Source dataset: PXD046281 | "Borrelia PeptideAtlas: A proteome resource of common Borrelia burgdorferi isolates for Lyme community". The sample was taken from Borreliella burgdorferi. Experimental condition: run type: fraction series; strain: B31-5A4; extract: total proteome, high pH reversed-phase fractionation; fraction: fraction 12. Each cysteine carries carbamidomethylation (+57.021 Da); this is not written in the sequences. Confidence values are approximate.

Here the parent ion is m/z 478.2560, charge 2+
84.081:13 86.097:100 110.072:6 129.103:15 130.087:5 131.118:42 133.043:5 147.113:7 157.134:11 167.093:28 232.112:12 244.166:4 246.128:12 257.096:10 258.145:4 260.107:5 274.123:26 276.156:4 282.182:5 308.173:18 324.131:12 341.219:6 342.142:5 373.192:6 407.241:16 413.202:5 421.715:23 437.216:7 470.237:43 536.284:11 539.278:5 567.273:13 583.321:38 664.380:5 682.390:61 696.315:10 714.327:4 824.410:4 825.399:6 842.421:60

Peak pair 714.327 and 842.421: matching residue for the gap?
It works out to 128.094, which fits lysine (K) (residue mass 128.095).

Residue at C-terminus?
Residue: lysine (K).

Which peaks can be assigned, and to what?
84.081 immonium K-NH3 | 86.097 immonium L/I | 129.103 y(1)-H2O | 130.087 y(1)-NH3 | 133.043 immonium C(cam) | 147.113 y(1) | 413.202 y(6)-NH3 2+ | 421.715 y(6) 2+ | 536.284 b(4) | 696.315 b(5) | 714.327 y(5) | 824.410 y(6)-H2O | 825.399 y(6)-NH3 | 842.421 y(6)

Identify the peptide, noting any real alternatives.
LKT[Phospho]ICLK (confidence 99%)

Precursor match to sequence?
Theory gives m/z 478.2559; the error is then +0.1 ppm.

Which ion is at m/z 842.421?
For m/z 842.421, the assignment is y(6): the last 6 residues (KTICLK), charge 1+.